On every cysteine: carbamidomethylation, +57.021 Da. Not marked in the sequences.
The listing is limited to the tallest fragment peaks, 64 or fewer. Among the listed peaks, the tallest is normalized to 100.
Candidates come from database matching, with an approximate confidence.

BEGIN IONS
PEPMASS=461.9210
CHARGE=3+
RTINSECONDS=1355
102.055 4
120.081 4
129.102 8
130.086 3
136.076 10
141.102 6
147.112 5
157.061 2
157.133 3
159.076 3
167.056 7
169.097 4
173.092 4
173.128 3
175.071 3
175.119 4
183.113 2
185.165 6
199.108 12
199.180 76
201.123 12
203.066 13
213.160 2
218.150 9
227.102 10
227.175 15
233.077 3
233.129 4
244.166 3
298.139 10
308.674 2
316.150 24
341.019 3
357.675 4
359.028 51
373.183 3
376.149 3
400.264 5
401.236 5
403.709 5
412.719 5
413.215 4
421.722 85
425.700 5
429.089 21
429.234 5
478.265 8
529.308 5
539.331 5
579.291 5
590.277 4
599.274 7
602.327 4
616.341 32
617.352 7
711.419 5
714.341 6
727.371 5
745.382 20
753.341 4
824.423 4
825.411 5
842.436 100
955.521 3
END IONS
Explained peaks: 102.06 -> immonium E, 129.10 -> y1-H2O, 130.09 -> y1-NH3, 147.11 -> y1, 173.13 -> internal LS-CO, 175.07 -> internal SD-CO, 183.11 -> internal LS-H2O, 199.11 -> internal PE-CO, 199.18 -> a2, 201.12 -> internal LS, 203.07 -> internal SD, 227.10 -> internal PE, 227.18 -> b2, 244.17 -> y2, 298.14 -> internal LSD-H2O, 308.67 -> y5++, 316.15 -> internal LSD, 373.18 -> internal SER, 400.26 -> y3, 401.24 -> a4, 412.72 -> y7-H2O++, 421.72 -> y7++, 429.23 -> b4, 478.27 -> y8++, 529.31 -> y4, 579.29 -> y10++, 599.27 -> internal PESER, 616.34 -> y5, 727.37 -> y6-H2O, 745.38 -> y6, 824.42 -> y7-H2O, 825.41 -> y7-NH3, 842.44 -> y7, 955.52 -> y8
Ranking:
1) LLSDIPESERPK: very strong
Mods: none; Error: +0.5 ppm; Explained intensity: 71%; Backbone bonds with an ion: 9 of 11; From protein: peptidylprolyl isomerase (CCNA_01654, A0A0H3C747); Protein positions: 233-244; Order not shown by the fragments: S3-D4

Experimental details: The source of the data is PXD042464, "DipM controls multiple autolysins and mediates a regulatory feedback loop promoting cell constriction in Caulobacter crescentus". The biological source of the sample is Caulobacter vibrioides. Sample conditions: strain: NA1000 derivative; material: cells; extract: anti-FLAG co-immunoprecipitation after formaldehyde crosslinking. Digestion: trypsin. Tandem mass spectra were obtained on Q Exactive Plus by means of HCD fragmentation.